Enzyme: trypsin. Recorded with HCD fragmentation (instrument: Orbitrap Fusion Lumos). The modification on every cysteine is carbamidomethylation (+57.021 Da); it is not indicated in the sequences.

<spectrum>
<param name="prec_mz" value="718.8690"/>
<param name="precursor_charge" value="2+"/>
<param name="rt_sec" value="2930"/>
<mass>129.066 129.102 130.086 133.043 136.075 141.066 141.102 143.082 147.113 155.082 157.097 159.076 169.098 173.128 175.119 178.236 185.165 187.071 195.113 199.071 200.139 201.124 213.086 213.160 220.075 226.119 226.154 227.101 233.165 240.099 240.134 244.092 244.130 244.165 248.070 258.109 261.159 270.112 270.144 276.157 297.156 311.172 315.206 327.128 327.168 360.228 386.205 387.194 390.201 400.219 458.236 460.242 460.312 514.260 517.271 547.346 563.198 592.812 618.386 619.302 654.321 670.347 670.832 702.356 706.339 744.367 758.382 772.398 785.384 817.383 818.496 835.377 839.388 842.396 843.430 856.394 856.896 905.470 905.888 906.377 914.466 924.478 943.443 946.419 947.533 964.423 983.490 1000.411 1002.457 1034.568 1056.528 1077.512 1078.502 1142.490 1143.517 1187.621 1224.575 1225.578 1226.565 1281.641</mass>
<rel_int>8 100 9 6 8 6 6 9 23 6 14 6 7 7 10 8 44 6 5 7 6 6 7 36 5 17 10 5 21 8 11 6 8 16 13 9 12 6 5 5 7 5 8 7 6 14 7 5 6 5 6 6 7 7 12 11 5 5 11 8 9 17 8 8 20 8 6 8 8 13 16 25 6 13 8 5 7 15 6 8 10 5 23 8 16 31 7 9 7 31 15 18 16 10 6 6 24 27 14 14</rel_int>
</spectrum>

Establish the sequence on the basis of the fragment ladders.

Charge 2+ and m/z 718.8690 put the neutral mass of the precursor at 1435.723 Da.

With water plus a proton (19.018) as the starting point, the y ladder from the C-terminus reads:
y1 147.113: +128.095 = K
y2 276.157: +129.044 = E
y 619.302: +343.145 = unidentified residues
y 706.339: +87.037 = S
y 835.377: +129.038 = E
y 964.423: +129.046 = E
y 1077.512: +113.089 = L/I
y 1224.575: +147.063 = F
Subtracting the last y ion from MH+: 212.16 = perhaps L/I + V (order unknown)

Reading the b ions from the N-terminus, with a proton (1.007) as the start:
b2 213.160: +212.153 = perhaps L/I + V (order unknown)
b3 360.228: +147.068 = F
b 905.470: +545.242 = unidentified residues

Between the cleavages of b 905.470 and y 619.302, by the precursor mass: 87.03 = S
Between the cleavages of b 905.470 and y 276.157, by the precursor mass: 256.11 = tentatively Q + Q

These singly charged ions give only part of the sequence: [212.153]FLEESS[256.11]EK. L = Leu or Ile.

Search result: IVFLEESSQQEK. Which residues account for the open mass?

212.153 Da is IV, whose residues add up to 212.152.
256.11 Da is QQ, whose residues add up to 256.117.
Calculated mass 1435.719 Da; observed 1435.723 Da.

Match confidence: near certain
Explained peaks:
* 147.113 = y1+
* 276.157 = y2+
* 619.302 = y5+
* 706.339 = y6+
* 835.377 = y7+
* 964.423 = y8+
* 1077.512 = y9+
* 1224.575 = y10+
* 213.160 = b2+
* 360.228 = b3+
* 905.470 = b8+
* 129.102 = y1-H2O+
* 130.086 = y1-NH3+
* 386.205 = y3-H2O+
* 387.194 = y3-NH3+
* 514.260 = y4-H2O+
* 946.419 = y8-H2O+
* 185.165 = a2+
* 390.201 = int. FLE
* 1225.578 = y10+ 13C
Likely also present: GVSCSEVTASSLIK (2+, m/z 719.37): b2+ 157.097, b3+ 244.130, y4+ 460.312, y5+ 547.346, y6+ 618.386, y8+ 818.496, y10+ 1034.568, y12+ 1281.641